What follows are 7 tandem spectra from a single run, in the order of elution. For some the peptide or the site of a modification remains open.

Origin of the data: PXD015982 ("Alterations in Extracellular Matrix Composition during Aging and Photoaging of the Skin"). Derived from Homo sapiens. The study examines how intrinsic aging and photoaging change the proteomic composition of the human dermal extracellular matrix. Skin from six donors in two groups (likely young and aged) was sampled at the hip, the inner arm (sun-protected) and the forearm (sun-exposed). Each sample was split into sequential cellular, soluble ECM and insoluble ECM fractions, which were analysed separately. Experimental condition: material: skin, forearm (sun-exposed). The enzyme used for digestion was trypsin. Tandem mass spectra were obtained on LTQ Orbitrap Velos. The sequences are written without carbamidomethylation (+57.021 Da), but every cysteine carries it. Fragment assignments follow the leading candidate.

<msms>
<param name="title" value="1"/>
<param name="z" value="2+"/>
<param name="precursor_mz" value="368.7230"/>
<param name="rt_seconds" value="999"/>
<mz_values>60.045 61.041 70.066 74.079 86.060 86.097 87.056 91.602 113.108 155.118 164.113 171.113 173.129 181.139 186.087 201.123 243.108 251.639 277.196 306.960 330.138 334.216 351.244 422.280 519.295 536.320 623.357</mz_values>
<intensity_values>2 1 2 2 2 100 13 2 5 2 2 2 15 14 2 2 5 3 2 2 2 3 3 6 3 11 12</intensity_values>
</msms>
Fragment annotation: 181.139 (y(1) +R[Label:13C(6)]), 422.280 (y(4) +GLA), 536.320 (y(5) +N), 623.357 (y(6) +S), 201.123 (b(2) +LS), 164.113 (y(1)-NH3), 519.295 (y(5)-NH3), 173.129 (a(2)), 171.113 (internal-GL), 60.045 (imm. S), 86.097 (imm. L/I), 87.056 (imm. N)
Proposed peptide: LSNGLAR[Label:13C(6)] [very strong]
Modified residues: a heavy SILAC label on R7 | Molecular formula: C24[13C]6H55N11O10 | Precursor mass error: -2.7 ppm | Share of listed intensity explained: 83%

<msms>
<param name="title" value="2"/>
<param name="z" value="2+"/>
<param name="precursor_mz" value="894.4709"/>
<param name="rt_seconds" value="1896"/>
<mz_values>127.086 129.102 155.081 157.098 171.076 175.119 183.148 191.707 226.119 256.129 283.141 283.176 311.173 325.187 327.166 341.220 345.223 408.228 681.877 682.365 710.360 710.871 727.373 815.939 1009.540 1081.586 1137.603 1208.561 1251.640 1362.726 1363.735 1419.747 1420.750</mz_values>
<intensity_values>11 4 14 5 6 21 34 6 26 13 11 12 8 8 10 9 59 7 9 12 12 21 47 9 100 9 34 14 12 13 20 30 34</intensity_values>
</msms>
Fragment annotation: 175.119 (y(1) +R), 345.223 (y(3) +GL), 727.373 (y(7)), 1009.540 (y(10) +PGK), 1137.603 (y(12) +GA), 1362.726 (y(14) +PQ), 1419.747 (y(15) +G), 710.360 (y(15)^2), 256.129 (b(3) +TGP), 408.228 (b(5)-H2O), 127.086 (internal-GP-CO), 155.081 (internal-GP), 171.076 (internal-P[Oxidation]G), 226.119 (internal-PQ), 283.141 (internal-GPQ), 283.176 (internal-PGK), 325.187 (internal-GPIG), 1363.735 (y(14)+i), 1420.750 (y(15)+i)
Proposed peptide: TGPIGPQGAPGKP[Oxidation]GPDGLR [very weak]

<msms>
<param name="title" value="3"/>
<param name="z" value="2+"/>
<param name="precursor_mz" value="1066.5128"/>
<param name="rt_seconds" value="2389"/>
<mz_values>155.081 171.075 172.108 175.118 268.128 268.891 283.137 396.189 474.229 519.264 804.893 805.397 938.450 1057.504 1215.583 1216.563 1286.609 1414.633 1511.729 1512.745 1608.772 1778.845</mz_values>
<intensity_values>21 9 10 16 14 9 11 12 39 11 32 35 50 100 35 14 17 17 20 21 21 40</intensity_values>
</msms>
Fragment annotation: 175.118 (y(1) +R), 474.229 (y(4) +P[Oxidation]GE), 1057.504 (y(10)), 1215.583 (y(12) +GT), 1286.609 (y(13) +A), 1511.729 (y(16) +PGA), 1608.772 (y(17) +P), 804.893 (y(17)^2), 1778.845 (y(19) +P[Oxidation]G), 938.450 (y(20)^2 +P), 172.108 (a(3)), 155.081 (internal-GP), 171.075 (internal-P[Oxidation]G), 268.128 (internal-GPP[Oxidation]), 805.397 (y(17)^2+i), 1512.745 (y(16)+i)
Proposed peptide: GAAGPP[Oxidation]GPPGAAGTPGLQGMP[Oxidation]GER [weak]

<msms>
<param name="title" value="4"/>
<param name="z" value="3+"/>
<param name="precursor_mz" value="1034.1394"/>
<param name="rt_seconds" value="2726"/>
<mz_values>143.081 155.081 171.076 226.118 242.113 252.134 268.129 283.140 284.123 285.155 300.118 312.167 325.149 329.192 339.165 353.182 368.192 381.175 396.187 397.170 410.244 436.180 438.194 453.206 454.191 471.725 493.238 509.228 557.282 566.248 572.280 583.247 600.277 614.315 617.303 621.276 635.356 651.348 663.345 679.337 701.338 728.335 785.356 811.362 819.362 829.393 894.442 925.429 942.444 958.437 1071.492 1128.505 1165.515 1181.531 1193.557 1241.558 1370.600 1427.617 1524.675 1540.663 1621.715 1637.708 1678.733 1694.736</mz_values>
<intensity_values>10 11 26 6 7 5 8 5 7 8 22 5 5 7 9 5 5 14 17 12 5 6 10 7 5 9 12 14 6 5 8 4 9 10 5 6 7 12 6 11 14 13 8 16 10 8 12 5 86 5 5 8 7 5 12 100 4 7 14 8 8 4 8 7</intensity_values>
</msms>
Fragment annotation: 329.192 (y(3) +GPR), 557.282 (y(5) +PM), 614.315 (y(6) +G), 701.338 (y(7) +S), 829.393 (y(9) +GA), 942.444 (y(10) +P[Oxidation]), 471.725 (y(10)^2), 1071.492 (y(11) +E), 1128.505 (y(12) +G), 1241.558 (y(13) +P[Oxidation]), 621.276 (y(13)^2), 1370.600 (y(14) +E), 1427.617 (y(15) +G), 1524.675 (y(16) +P), 1637.708 (y(17) +P[Oxidation]), 819.362 (y(17)^2), 1694.736 (y(18) +G), 679.337 (b(8)), 312.167 (y(3)-NH3), 925.429 (y(10)-NH3), 651.348 (a(8)), 143.081 (internal-P[Oxidation]G-CO), 155.081 (internal-GP), 171.076 (internal-P[Oxidation]G), 226.118 (internal-PQ), 242.113 (internal-P[Oxidation]GA), 268.129 (internal-P[Oxidation]GP), 283.140 (internal-GPQ), 284.123 (internal-PGE), 300.118 (internal-GEP[Oxidation]), 325.149 (internal-GPP[Oxidation]G), 339.165 (internal-PP[Oxidation]GA), 381.175 (internal-P[Oxidation]GPP[Oxidation]), 396.187 (internal-P[Oxidation]GPQ), 397.170 (internal-P[Oxidation]PGE), 438.194 (internal-P[Oxidation]GPP[Oxidation]G), 453.206 (internal-P[Oxidation]GPQG), 454.191 (internal-PGEP[Oxidation]G), 600.277 (internal-P[Oxidation]GPQGF)
Proposed peptide: GLP[Oxidation]GPP[Oxidation]GAP[Oxidation]GPQGFQGP[Oxidation]PGEP[Oxidation]GEP[Oxidation]GASGPMGPR [very weak]

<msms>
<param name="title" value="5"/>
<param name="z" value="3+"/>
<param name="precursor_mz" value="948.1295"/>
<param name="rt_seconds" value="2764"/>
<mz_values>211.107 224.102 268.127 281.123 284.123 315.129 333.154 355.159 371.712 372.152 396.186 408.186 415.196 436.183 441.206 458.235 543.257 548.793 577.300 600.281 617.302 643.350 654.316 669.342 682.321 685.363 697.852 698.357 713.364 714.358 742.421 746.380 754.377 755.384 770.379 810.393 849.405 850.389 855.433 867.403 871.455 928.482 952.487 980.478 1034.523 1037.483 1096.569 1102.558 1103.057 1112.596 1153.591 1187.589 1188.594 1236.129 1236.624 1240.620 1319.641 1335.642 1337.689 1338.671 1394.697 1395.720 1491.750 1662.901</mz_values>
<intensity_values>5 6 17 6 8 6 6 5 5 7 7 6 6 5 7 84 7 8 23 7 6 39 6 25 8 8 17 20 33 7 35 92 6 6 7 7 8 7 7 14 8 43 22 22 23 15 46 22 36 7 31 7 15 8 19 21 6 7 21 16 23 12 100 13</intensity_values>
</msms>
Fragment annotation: 458.235 (y(4)), 643.350 (y(6) +GK), 742.421 (y(7) +V), 371.712 (y(7)^2), 871.455 (y(8) +E), 928.482 (y(9) +G), 1096.569 (y(11) +PA), 548.793 (y(11)^2), 1153.591 (y(12) +G), 577.300 (y(12)^2), 1240.620 (y(13) +S), 1337.689 (y(14) +P), 669.342 (y(14)^2), 1394.697 (y(15) +G), 697.852 (y(15)^2), 1491.750 (y(16) +P), 746.380 (y(16)^2), 1102.558 (y(23)^2), 1187.589 (y(25)^2 +P[Oxidation]G), 315.129 (b(3) +GEQ), 372.152 (b(4) +G), 441.206 (y(4)-NH3), 1319.641 (y(28)-H2O^2), 211.107 (internal-PP[Oxidation]), 268.127 (internal-GPP[Oxidation]), 284.123 (internal-PGE), 333.154 (internal-GFQ), 355.159 (internal-PAGE), 396.186 (internal-QGPP[Oxidation]), 415.196 (internal-PP[Oxidation]GF), 543.257 (internal-PP[Oxidation]GFQ), 698.357 (y(15)^2+i), 1103.057 (y(23)^2+i)
Proposed peptide: GEQGPP[Oxidation]GPP[Oxidation]GFQGLPGPSGPAGEVGKPGER [moderate]

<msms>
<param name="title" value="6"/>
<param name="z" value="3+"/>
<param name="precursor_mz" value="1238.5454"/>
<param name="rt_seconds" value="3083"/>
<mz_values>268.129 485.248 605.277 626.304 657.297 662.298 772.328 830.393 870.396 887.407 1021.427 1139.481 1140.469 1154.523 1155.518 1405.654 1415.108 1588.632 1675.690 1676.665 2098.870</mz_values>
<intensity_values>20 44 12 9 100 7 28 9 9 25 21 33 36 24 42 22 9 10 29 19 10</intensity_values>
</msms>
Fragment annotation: 485.248 (y(3) +FYR), 657.297 (y(5) +GD), 772.328 (y(6) +D), 1139.481 (y(9) +FGY), 1588.632 (y(14)), 1021.427 (y(19)^2), 2098.870 (y(20) +G), 605.277 (b(6)), 662.298 (b(7) +G), 830.393 (b(9) +PA), 887.407 (b(10) +G), 1154.523 (b(13) +PP[Oxidation]G), 626.304 (b(14)^2 +P), 1405.654 (b(16) +PG), 870.396 (b(10)-NH3), 268.129 (internal-GPP[Oxidation])
Proposed peptide: GPQGHQGPAGPP[Oxidation]GPPGP[Oxidation]PGP[Oxidation]PGVSGGGYDFGYDGDFYR [very weak]; else GPQGHQGPAGP[Oxidation]PGPPGPP[Oxidation]GP[Oxidation]PGVSGGGYDFGYDGDFYR [very weak]; else GPQGHQGPAGP[Oxidation]PGPPGP[Oxidation]PGPP[Oxidation]GVSGGGYDFGYDGDFYR [very weak]

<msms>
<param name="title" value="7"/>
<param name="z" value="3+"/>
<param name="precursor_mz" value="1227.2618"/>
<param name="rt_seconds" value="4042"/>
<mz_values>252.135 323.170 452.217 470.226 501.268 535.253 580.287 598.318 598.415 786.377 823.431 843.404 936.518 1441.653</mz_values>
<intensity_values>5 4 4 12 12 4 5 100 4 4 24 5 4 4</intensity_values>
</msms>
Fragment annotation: -
Proposed peptide: not identified